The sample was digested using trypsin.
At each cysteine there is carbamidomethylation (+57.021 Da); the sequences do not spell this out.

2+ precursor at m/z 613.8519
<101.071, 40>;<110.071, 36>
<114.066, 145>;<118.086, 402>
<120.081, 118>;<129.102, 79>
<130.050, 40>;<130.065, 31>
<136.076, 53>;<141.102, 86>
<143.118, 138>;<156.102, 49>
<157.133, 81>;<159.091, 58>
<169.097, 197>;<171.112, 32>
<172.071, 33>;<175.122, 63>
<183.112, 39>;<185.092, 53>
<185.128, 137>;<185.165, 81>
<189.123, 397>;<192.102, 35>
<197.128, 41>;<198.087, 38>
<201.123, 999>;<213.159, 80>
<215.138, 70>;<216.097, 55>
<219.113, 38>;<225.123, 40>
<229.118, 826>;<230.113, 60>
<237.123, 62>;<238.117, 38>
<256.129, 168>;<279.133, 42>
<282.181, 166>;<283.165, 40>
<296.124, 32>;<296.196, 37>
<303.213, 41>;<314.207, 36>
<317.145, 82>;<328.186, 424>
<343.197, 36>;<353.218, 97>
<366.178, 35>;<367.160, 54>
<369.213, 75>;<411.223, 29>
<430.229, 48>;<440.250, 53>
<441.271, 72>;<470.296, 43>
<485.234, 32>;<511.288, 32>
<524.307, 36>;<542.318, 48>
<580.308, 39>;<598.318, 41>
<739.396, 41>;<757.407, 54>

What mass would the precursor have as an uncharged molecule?
Mass (neutral) 1225.689 Da, computed as (m/z − 1.00728) × 2.

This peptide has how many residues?
A total of 12 residues.

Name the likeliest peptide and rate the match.
DIVLTQSPALAV
Probability: 99%

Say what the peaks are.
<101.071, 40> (Q immonium);<110.071, 36> (?)
<114.066, 145> (?);<118.086, 402> (y1)
<120.081, 118> (?);<129.102, 79> (?)
<130.050, 40> (?);<130.065, 31> (?)
<136.076, 53> (?);<141.102, 86> (internal PA-CO)
<143.118, 138> (?);<156.102, 49> (?)
<157.133, 81> (internal AL-CO);<159.091, 58> (?)
<169.097, 197> (internal PA);<171.112, 32> (y2-H2O)
<172.071, 33> (?);<175.122, 63> (?)
<183.112, 39> (?);<185.092, 53> (internal SP)
<185.128, 137> (internal AL);<185.165, 81> (internal IV-CO)
<189.123, 397> (y2);<192.102, 35> (?)
<197.128, 41> (internal LT-H2O);<198.087, 38> (internal QS-H2O)
<201.123, 999> (a2);<213.159, 80> (internal IV)
<215.138, 70> (internal LT);<216.097, 55> (internal QS)
<219.113, 38> (?);<225.123, 40> (?)
<229.118, 826> (b2);<230.113, 60> (internal TQ)
<237.123, 62> (?);<238.117, 38> (internal SPA-H2O)
<256.129, 168> (internal SPA);<279.133, 42> (?)
<282.181, 166> (internal PAL);<283.165, 40> (?)
<296.124, 32> (?);<296.196, 37> (internal VLT-H2O)
<303.213, 41> (?);<314.207, 36> (internal VLT)
<317.145, 82> (internal TQS);<328.186, 424> (b3)
<343.197, 36> (internal LTQ);<353.218, 97> (internal PALA)
<366.178, 35> (?);<367.160, 54> (?)
<369.213, 75> (internal SPAL);<411.223, 29> (?)
<430.229, 48> (internal LTQS);<440.250, 53> (?)
<441.271, 72> (b4);<470.296, 43> (y5)
<485.234, 32> (?);<511.288, 32> (?)
<524.307, 36> (b5-H2O);<542.318, 48> (b5)
<580.308, 39> (?);<598.318, 41> (?)
<739.396, 41> (b7-H2O);<757.407, 54> (b7)

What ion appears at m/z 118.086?
The peak at m/z 118.086 belongs to y1, i.e. the last residue (V), charge 1+.